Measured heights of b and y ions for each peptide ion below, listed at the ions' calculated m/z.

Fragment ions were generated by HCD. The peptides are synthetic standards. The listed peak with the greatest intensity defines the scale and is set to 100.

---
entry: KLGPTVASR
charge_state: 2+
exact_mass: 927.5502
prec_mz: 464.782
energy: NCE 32
MZ: [175.119,242.186,262.151,299.208,315.682,333.188,344.193,396.261,400.735,432.257,497.308,533.304,596.377,630.357,667.414,687.378,754.446,800.462]
height: [5.7,6.5,1.3,2.9,4.3,4.9,0.6,0.2,0.2,4.1,0.2,5.1,0.7,16.6,0.5,100.0,0.3,43.9]
ann: ["y1","b2","y2","b3","y6++","y3","y7++","b4","y8++","y4","b5","y5","b6","y6","b7","y7","b8","y8"]

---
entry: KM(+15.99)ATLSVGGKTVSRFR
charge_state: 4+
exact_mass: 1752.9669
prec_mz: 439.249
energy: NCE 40
MZ: [175.119,276.138,322.187,336.530,383.222,447.269,448.222,475.780,504.291,553.825,561.307,565.320,597.341,648.339,653.883,765.437]
height: [78.3,3.5,6.9,4.7,16.2,3.3,12.5,15.6,100.0,25.8,8.1,4.0,20.9,10.5,5.1,4.9]
ann: ["y1","b2","y2","y9+++","y6++","y7++","b4","y8++","y9++","y10++","b5","y4","y11++","b6","y12++","y6"]

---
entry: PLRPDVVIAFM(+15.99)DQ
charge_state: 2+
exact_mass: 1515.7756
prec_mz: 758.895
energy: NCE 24
MZ: [147.076,211.144,262.103,367.245,389.235,409.139,445.777,481.295,554.829,556.207,579.325,627.244,628.347,678.393,685.860,740.328,777.462,839.397,890.546,938.465,961.583,1108.651,1150.545,1255.687,1306.646,1370.714,1419.730]
height: [9.6,2.7,17.1,17.6,1.6,37.1,7.2,26.6,24.3,31.7,8.3,30.6,35.5,15.7,69.1,16.5,48.6,6.0,100.0,1.4,72.0,45.2,6.2,17.6,2.7,6.9,0.9]
ann: ["y1","b2","y2","b3","b7++","y3","b8++","b9++","b10++","y4","b5","y5","b11++","b6","b12++","y6","b7","y7","b8","y8","b9","b10","y10","b11","y11","b12","y12"]

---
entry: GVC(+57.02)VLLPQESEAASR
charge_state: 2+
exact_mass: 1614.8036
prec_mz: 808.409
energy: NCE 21
MZ: [262.151,317.128,416.196,487.731,529.280,620.300,642.364,730.364,877.401,974.454,996.518,1087.538,1200.622,1299.690]
height: [2.0,10.4,8.6,1.5,24.5,1.8,42.0,6.9,1.3,100.0,1.4,29.8,14.5,4.6]
ann: ["y2","b3","b4","y9++","b5","y6","b6","y13++","y8","y9","b9","y10","y11","y12"]

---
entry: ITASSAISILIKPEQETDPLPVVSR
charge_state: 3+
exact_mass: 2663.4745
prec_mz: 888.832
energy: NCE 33
MZ: [175.119,215.139,262.151,279.174,286.176,361.219,373.208,384.242,531.277,557.341,644.361,670.425,731.393,733.878,767.477,797.925,844.477,854.467,882.504,911.009,967.552,983.552,1011.068,1067.609,1103.128,1112.595,1146.644,1190.160,1225.679,1240.653,1276.203,1369.696,1466.749,1594.844,1707.928,1821.012]
height: [7.4,23.9,6.4,1.4,2.2,5.1,4.9,1.3,13.2,27.6,3.2,1.6,1.7,11.0,100.0,30.7,2.1,8.5,6.9,10.0,5.2,10.1,12.6,9.7,5.6,5.7,4.3,5.4,7.1,5.3,3.2,4.2,64.6,11.9,4.6,1.7]
ann: ["y1","b2","y2","y5++","b3","y3","b4","y7++","b6","y5","b7","y6","b8","y13++","y7","y14++","b9","y15++","y8","y16++","y17++","y9","y18++","y19++","y20++","y10","y21++","y22++","y23++","y11","y24++","y12","y13","y14","y15","y16"]

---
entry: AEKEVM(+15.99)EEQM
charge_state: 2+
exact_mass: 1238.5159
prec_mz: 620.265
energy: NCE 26
MZ: [150.058,201.087,278.117,329.182,352.668,407.159,417.189,458.225,481.710,536.202,545.740,557.293,584.747,683.237,704.328,782.306,833.371,911.349,962.414,1039.443,1090.472]
height: [61.3,34.8,64.1,11.2,3.4,10.1,19.3,25.5,63.4,10.5,62.4,69.8,3.5,24.9,63.2,3.5,48.8,3.0,100.0,22.0,46.5]
ann: ["y1","b2","y2","b3","b6++","y3","b7++","b4","b8++","y4","b9++","b5","y9++","y5","b6","y6","b7","y7","b8","y8","b9"]